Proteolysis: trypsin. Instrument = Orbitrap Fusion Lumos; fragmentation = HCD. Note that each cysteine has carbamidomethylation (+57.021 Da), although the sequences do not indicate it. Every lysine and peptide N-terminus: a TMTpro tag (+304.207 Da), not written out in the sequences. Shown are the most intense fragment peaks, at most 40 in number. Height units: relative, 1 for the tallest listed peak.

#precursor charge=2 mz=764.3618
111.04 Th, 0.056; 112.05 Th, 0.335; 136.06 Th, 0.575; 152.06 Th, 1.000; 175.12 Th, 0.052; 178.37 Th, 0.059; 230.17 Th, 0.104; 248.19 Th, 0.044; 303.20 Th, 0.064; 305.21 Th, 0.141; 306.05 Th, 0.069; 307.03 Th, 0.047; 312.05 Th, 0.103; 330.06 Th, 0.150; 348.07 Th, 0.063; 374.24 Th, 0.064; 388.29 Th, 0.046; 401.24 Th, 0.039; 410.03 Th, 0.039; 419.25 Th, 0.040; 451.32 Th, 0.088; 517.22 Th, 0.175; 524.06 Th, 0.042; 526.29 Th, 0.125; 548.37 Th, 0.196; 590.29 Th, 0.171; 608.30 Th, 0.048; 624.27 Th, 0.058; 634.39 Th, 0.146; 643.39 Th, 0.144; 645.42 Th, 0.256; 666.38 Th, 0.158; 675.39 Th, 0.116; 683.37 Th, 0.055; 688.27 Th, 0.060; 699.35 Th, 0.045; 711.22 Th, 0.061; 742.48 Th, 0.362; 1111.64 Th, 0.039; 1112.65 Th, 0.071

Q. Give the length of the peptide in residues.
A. 7 residues.

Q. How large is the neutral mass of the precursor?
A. (m/z − 1.00728) × 2 = 1526.709 Da.

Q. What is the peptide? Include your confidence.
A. S(+79.97)M(+15.99)S(+79.97)PPPK
Confidence: high
Could also be: nothing close

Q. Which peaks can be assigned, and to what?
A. 305.21 intact tag, 451.32 y(1)+, 548.37 y(2)+, 645.42 y(3)+, 688.27 b(3)-H3PO4+, 742.48 y(4)+

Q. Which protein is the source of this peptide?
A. Serine/arginine-rich splicing factor 6 (Srsf6, Q3TWW8), residues 314 to 320.

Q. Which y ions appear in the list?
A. y1, y2, y3 and y4.